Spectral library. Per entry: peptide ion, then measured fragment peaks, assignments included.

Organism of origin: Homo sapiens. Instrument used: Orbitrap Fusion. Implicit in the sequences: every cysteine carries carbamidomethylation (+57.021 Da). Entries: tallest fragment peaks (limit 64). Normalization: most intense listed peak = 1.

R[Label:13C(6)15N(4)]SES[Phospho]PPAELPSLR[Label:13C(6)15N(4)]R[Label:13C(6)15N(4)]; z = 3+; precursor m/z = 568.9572
BEGIN PEAKS
#1 120.094[0.02]
#2 129.101[0.02]
#3 167.116[0.02] = y1-H2O
#4 185.126[0.12] = y1
#5 254.147[0.03] = b2
#6 261.138[0.07]
#7 275.134[0.02] = b5-H3PO4++
#8 315.694[0.04]
#9 323.661[0.02] = b6-H3PO4++
#10 324.705[0.16] = y5++
#11 355.196[0.02] = a3
#12 359.179[0.02] = b7-H3PO4++
#13 372.238[0.02] = y6-H2O++
#14 380.746[0.04]
#15 381.247[0.29] = y6++
#16 383.190[0.03] = b3
#17 423.702[0.03] = b8-H3PO4++
#18 434.192[0.03]
#19 451.211[0.03]
#20 452.211[0.43] = b4-H3PO4
#21 464.285[0.02] = int PSLR[Label:13C(6)15N(4)]
#22 470.222[0.02]
#23 482.297[0.02]
#24 520.808[0.01] = y9-H2O++
#25 524.289[0.02]
#26 529.813[0.06] = y9++
#27 529.957[0.02]
#28 530.295[0.15]
#29 533.329[0.02]
#30 535.964[0.12]
#31 536.297[1.00] = precursor-H3PO4+++
#32 541.967[0.06]
#33 542.301[0.37]
#34 549.265[0.04] = b5-H3PO4
#35 551.350[0.03] = y4
#36 562.951[0.06] = precursor-H2O+++
#37 571.292[0.03]
#38 577.839[0.05]
#39 578.340[0.54] = y10++
#40 581.275[0.02]
#41 585.376[0.02]
#42 603.841[0.02]
#43 612.850[0.02] = y11-H3PO4++
#44 630.383[0.13]
#45 647.403[0.02]
#46 648.404[0.17] = y5
#47 677.367[0.02] = y12-H3PO4++
#48 711.883[0.04] = b13-H3PO4++
#49 717.351[0.03] = b7-H3PO4
#50 720.888[0.06] = y13-H3PO4++
#51 729.892[0.02]
#52 730.853[0.06]
#53 735.373[0.02]
#54 743.464[0.02]
#55 761.489[0.02] = y6
#56 772.418[0.03]
#57 795.373[0.02]
#58 815.331[0.02] = b7
#59 818.402[0.02]
#60 846.395[0.12] = b8-H3PO4
#61 864.402[0.03]
#62 944.370[0.08] = b8
#63 959.480[0.02] = b9-H3PO4
#64 971.547[0.02]
END PEAKS
How sure: very high, 99%

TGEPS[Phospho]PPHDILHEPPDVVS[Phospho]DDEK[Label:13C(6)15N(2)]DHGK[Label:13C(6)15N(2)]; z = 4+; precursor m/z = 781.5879
BEGIN PEAKS
#1 129.101[0.07]
#2 131.080[0.12] = a2
#3 136.061[0.13]
#4 137.115[0.09] = y1-H2O
#5 151.118[0.06]
#6 151.128[0.10]
#7 152.055[0.18]
#8 159.075[0.38] = b2
#9 167.080[0.20]
#10 187.070[0.09]
#11 195.075[0.08]
#12 212.147[0.10] = y2
#13 265.057[0.10]
#14 270.107[0.07] = b3-H2O
#15 288.118[0.29] = b3
#16 305.052[0.10]
#17 349.206[0.24] = y3
#18 356.189[0.06] = y6-H2O++
#19 365.194[0.06] = y6++
#20 512.580[0.21]
#21 518.747[0.13]
#22 534.217[0.07]
#23 553.273[0.11]
#24 567.270[0.06]
#25 596.301[0.12]
#26 613.800[0.12] = y11-H3PO4++
#27 632.193[0.07]
#28 643.554[0.24]
#29 643.806[0.23]
#30 657.301[0.08]
#31 660.817[0.09]
#32 661.070[0.08]
#33 685.315[0.10]
#34 685.564[0.14]
#35 688.830[0.07]
#36 692.325[0.07]
#37 719.840[0.12] = y13-H3PO4++
#38 732.845[0.09]
#39 744.044[0.07]
#40 749.724[0.22]
#41 750.057[1.00]
#42 757.356[0.11]
#43 759.361[0.16]
#44 768.367[0.99] = y14-H3PO4++
#45 793.380[0.09]
#46 817.355[0.12] = y14++
#47 823.883[0.08]
#48 825.396[0.16]
#49 833.376[0.07]
#50 844.406[0.07] = y7
#51 851.736[0.07]
#52 852.065[0.13]
#53 857.738[0.48]
#54 880.755[0.09]
#55 890.398[0.10]
#56 901.408[0.08] = y16-H3PO4++
#57 939.464[0.14]
#58 959.429[0.07] = y8
#59 1028.451[0.07] = y9-H3PO4
#60 1036.482[0.19]
#61 1105.534[0.11]
#62 1127.520[0.13] = y10-H3PO4
#63 1189.064[0.07] = y21-H3PO4++
#64 1189.557[0.12] = y21-H3PO4++ isotope
END PEAKS
How sure: very high, 99%

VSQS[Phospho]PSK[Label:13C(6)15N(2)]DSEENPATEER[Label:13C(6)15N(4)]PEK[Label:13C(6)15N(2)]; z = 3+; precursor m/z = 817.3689
BEGIN PEAKS
#1 136.061[0.47]
#2 137.115[0.21] = y1-H2O
#3 141.101[0.12]
#4 152.055[0.68]
#5 155.126[0.09] = y1
#6 169.096[0.14] = b2-H2O
#7 173.471[0.11]
#8 187.107[0.08] = b2
#9 198.086[0.09]
#10 216.088[0.10]
#11 330.059[0.14]
#12 348.070[0.07]
#13 381.222[0.11] = y3
#14 384.186[0.15] = b4-H3PO4
#15 453.733[0.10] = y7++
#16 528.774[0.24] = y9-H2O++
#17 537.280[0.11]
#18 537.781[0.88] = y9++
#19 547.332[0.10] = y4
#20 582.764[0.07] = b11-H3PO4++
#21 586.290[0.11] = y10-NH3++
#22 594.803[0.14] = y10++
#23 631.274[0.07]
#24 631.758[0.08] = b11++
#25 639.790[0.08] = b12-H3PO4++
#26 676.373[0.26] = y5
#27 680.278[0.08] = b12-NH3++
#28 688.783[0.14] = b12++
#29 717.005[0.13]
#30 746.009[0.08]
#31 751.350[0.07]
#32 767.847[0.12]
#33 768.335[0.11]
#34 770.358[0.09]
#35 773.023[0.08]
#36 778.347[0.10]
#37 778.691[0.10]
#38 779.028[0.17]
#39 784.358[0.12] = b7-H2O
#40 784.700[0.27] = precursor-H3PO4+++
#41 802.364[0.09] = b7
#42 805.415[0.28] = y6
#43 811.698[0.13] = precursor-NH3+++
#44 888.452[0.10] = y7-H2O
#45 895.386[0.11]
#46 905.463[0.13]
#47 906.463[1.00] = y7
#48 908.451[0.09]
#49 976.470[0.15] = y17-NH3++
#50 977.498[0.37] = y8
#51 984.973[0.14] = y17++
#52 985.470[0.24] = y17++ isotope
#53 1019.477[0.08] = y18-H3PO4++
#54 1035.470[0.08]
#55 1056.535[0.12] = y9-H2O
#56 1073.545[0.12]
#57 1074.553[0.84] = y9
#58 1133.469[0.09] = b10
#59 1164.517[0.08] = b11-H3PO4
#60 1165.521[0.09] = b11-H3PO4 isotope
#61 1188.590[0.12] = y10
#62 1262.515[0.15] = b11
#63 1278.565[0.16] = b12-H3PO4
#64 1376.551[0.21] = b12
END PEAKS
How sure: high, 95%